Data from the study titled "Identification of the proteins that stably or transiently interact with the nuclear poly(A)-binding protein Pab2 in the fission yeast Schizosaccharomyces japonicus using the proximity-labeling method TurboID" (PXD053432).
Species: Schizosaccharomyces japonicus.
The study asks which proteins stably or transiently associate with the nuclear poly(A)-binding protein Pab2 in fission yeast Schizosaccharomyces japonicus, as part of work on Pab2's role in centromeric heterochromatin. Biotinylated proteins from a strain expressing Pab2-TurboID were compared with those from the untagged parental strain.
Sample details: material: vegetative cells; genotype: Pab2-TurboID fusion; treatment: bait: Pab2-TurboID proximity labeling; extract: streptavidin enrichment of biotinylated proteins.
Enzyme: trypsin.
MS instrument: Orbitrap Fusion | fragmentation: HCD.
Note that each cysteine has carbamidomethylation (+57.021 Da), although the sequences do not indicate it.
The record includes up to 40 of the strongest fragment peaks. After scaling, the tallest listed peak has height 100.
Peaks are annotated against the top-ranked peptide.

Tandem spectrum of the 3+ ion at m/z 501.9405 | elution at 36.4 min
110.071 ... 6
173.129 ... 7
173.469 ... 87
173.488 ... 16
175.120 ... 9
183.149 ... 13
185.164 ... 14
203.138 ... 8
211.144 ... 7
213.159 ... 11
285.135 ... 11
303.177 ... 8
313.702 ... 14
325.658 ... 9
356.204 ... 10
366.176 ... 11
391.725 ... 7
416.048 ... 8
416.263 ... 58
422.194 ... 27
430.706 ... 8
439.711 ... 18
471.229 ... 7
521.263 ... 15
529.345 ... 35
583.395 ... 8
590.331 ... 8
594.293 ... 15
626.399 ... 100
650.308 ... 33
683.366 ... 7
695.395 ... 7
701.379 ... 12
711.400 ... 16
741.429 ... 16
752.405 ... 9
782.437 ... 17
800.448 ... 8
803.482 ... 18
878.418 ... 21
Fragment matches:
imm. H	110.071
y(1)	175.120
internal-PL-CO	183.149
internal-PL	211.144
b(2)	285.135
y(2)	303.177
y(5)^2	313.702
b(5)^2	325.658
internal-HVE	366.176
y(3)	416.263
b(3)	422.194
b(7)-H2O^2	430.706
b(7)^2	439.711
b(4)	521.263
y(4)	529.345
y(5)	626.399
b(5)	650.308
y(6)	741.429
prec^2	752.405
b(7)	878.418
Peptide: FHHVEIDPLLQR (near certain, 99%)
Modified residues: none; Formula: C69H106N20O18; Bonds covered: 10 of 11; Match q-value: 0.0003; Protein match: Vigilin (vgl1, B6K4Y1); Position in protein: 538-549; Species: Schizosaccharomyces japonicus; Observed mass: 1502.800 Da